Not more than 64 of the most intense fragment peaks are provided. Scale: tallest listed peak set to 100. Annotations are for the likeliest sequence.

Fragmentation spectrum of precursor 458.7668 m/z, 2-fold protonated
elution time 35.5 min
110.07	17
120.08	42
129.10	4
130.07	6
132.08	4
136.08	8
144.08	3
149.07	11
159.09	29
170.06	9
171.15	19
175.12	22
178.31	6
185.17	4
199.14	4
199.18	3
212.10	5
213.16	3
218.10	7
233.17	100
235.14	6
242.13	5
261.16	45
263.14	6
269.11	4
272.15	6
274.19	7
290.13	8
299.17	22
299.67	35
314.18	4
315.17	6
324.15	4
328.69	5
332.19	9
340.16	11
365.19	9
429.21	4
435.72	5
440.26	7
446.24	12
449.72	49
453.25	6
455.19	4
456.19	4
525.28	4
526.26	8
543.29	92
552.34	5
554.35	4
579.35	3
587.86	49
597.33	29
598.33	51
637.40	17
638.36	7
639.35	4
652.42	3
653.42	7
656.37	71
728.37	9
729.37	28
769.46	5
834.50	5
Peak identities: y3 332.19, y4 446.24, y5 543.29, y5++ 272.15, y6 656.37, y6++ 328.69, y7 769.46, b2 261.16, y1-H2O 129.10, y3-H2O 314.18, y3-NH3 315.17, y4-NH3 429.21, y5-NH3 526.26, y6-NH3 639.35, a2 233.17, int PN 212.10, int PNQ 340.16, int LPNQ 453.25, Imm-F 120.08
Putative peptide: FILPNQGK
Confidence: 99%
Elemental formula: C43H69N11O11
Monoisotopic mass: 915.5178 Da
Mass error: +1.4 ppm
Matched intensity: 44%
Cleavages seen: 5 of 7
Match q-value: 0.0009
Protein match: Kallistatin (SERPINA4, P29622)
Protein positions: 278-285
Organism: Homo sapiens
Measured neutral mass: 915.519 Da

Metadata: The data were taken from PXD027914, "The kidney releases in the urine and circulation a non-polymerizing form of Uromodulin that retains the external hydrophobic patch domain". Sample species: Homo sapiens. Recorded for this sample: method: Orbitrap Fusion Lumos, trypsin digest, EThcD. The protein sample was treated with trypsin for digestion. Dissociation method: HCD.